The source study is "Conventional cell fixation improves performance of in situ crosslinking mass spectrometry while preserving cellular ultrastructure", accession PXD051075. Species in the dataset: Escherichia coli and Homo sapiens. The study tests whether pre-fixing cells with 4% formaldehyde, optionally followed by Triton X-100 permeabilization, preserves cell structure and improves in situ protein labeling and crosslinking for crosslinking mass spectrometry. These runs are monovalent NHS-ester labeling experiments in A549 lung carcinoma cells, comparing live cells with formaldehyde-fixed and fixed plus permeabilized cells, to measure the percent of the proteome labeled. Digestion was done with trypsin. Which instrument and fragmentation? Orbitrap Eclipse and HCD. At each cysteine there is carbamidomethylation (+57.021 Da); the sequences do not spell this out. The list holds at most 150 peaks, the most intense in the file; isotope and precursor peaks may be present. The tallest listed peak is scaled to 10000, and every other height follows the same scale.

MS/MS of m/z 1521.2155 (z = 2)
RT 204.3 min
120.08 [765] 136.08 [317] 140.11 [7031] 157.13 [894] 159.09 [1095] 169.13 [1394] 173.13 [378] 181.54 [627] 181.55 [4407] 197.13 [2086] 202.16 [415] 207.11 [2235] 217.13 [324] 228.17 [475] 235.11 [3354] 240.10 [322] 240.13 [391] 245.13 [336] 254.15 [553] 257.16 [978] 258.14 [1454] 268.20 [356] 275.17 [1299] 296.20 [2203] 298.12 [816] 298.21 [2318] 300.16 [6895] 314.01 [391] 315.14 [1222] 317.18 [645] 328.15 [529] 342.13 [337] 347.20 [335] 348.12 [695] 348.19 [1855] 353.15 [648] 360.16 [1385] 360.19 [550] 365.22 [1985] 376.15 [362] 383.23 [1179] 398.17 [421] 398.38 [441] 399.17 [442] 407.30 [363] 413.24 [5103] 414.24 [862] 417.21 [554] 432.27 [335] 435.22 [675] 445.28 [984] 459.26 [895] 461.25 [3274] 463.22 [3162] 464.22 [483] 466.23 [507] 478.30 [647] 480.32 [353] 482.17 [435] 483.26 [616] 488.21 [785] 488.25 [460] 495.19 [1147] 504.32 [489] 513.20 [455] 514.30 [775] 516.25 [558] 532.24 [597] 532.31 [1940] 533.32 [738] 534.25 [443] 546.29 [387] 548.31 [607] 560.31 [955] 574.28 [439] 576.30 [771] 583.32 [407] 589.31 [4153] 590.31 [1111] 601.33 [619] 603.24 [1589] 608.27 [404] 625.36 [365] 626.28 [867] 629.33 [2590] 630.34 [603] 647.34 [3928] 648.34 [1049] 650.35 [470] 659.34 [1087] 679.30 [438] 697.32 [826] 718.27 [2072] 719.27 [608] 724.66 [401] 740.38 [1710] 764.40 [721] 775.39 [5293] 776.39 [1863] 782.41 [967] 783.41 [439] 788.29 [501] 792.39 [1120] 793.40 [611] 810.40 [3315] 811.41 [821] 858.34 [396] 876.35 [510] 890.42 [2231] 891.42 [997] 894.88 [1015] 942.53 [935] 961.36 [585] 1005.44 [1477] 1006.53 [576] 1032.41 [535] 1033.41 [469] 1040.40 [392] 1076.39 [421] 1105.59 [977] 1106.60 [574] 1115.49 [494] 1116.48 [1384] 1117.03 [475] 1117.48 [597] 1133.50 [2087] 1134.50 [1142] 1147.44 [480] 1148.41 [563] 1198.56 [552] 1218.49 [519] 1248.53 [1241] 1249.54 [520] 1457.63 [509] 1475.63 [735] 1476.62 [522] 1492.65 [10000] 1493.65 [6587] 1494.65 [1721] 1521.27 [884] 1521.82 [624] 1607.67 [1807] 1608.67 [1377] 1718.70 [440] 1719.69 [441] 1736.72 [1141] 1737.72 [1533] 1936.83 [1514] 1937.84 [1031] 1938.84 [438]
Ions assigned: y2 (275.17), y3 (461.25), y5 (589.31), y6 (775.39), y7 (890.42), y8 (1005.44), y9 (1133.50), y10 (1248.53), y12 (1492.65), y13 (1607.67), y14 (1736.72), y16 (1936.83), b2 (235.11), b3 (348.19), b4 (532.31), b5 (647.34), b6 (810.40), b8 (1006.53), b9 (1105.59), y2-H2O (257.16), y2-NH3 (258.14), y9-H2O (1115.49), y9-NH3 (1116.48), y12-NH3 (1475.63), y14-H2O (1718.70), b4-H2O (514.30), b5-H2O (629.33), b6-H2O (792.39), a2 (207.11), a4 (504.32), a6 (782.41), int. PV-CO (169.13), int. PV (197.13), int. PF-CO (217.13), int. PF (245.13), int. PVV (296.20), int. IK[+56.0262] (298.21), int. K[+56.0262]D (300.16), int. WQ (315.14), int. EDP (342.13), int. DPF (360.16), int. YPV (360.19), int. DYP (376.15), int. PVVS (383.23), int. IK[+56.0262]D (413.24), int. FIK[+56.0262] (445.28), int. YPVV (459.26), int. K[+56.0262]DY (463.22), int. PFDQ (488.21), int. FIK[+56.0262]D (560.31), int. IK[+56.0262]DY (576.30), int. PFDQD (603.24), int. PVVSIE (625.36), int. PFDQDD (718.27), Imm-F (120.08), Imm-Y (136.08), Imm-W (159.09), int. IK[+56.0262]D isotope (414.24), int. K[+56.0262]DY isotope (464.22), b4 isotope (533.32), y5 isotope (590.31), b5-H2O isotope (630.34), b5 isotope (648.34), int. PFDQDD isotope (719.27), y6 isotope (776.39), a6 isotope (783.41), b6-H2O isotope (793.40), b6 isotope (811.41), y7 isotope (891.42), b9 isotope (1106.60), y9-NH3 isotope (1117.48), y9 isotope (1134.50), y10 isotope (1249.54), y12 isotope (1493.65), y12 2nd isotope (1494.65), y13 isotope (1608.67), y14-H2O isotope (1719.69), y14 isotope (1737.72), y16 isotope (1937.84), y16 2nd isotope (1938.84)
Possible sequences:
1) SFIK[+56.0262]DYPVVSIEDPFDQDDWGAWQK (prob. 90%)
Elemental formula: C142H197N31O44; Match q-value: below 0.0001; Protein: Alpha-enolase (ENO1, P06733); Position in protein: 282-306; Organism: Homo sapiens